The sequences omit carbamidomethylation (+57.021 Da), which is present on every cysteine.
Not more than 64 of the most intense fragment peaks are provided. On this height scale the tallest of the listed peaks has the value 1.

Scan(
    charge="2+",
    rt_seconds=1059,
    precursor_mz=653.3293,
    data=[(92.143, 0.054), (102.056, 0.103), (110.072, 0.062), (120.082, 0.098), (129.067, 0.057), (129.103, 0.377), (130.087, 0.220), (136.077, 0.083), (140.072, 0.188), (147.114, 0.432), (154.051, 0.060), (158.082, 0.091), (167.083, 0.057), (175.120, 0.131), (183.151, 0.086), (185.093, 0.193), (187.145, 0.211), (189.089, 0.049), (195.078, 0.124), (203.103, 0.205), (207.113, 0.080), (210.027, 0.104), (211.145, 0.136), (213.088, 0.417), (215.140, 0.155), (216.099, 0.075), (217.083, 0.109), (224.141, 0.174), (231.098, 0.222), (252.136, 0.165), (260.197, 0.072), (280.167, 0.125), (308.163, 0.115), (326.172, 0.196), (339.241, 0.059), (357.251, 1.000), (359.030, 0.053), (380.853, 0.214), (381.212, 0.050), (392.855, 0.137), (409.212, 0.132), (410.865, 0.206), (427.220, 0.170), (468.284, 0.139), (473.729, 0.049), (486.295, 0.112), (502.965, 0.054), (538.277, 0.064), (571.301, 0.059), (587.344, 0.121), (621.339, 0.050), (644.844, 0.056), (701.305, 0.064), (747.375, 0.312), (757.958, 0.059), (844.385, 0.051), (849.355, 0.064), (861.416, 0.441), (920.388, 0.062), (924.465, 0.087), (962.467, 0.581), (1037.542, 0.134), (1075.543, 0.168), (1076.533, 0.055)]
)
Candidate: ETLTNCTEPLK
Chance of being right: 99%
Formula: C54H92N14O21S | Monoisotopic mass: 1304.6282 Da | Mass error: +12.1 ppm | Share of listed intensity explained: 62% | Cleavages seen: 9 of 10 | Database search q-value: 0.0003 | Order taken from the database: E1-T2
Peaks accounted for: 102.056 a1, 129.103 y1-H2O, 130.087 y1-NH3, 147.114 y1, 183.151 int. PL-CO, 187.145 int. TL-CO, 203.103 a2, 211.145 int. PL, 213.088 b2-H2O, 215.140 int. TL, 216.099 int. TN, 231.098 b2, 260.197 y2, 326.172 b3-H2O, 339.241 y3-H2O, 357.251 y3, 427.220 b4-H2O, 468.284 y4-H2O, 486.295 y4, 538.277 y9(2+), 587.344 y5, 747.375 y6, 844.385 y7-NH3, 861.416 y7, 962.467 y8, 1075.543 y9

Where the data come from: Digestion enzyme: trypsin. Spectra from Q Exactive.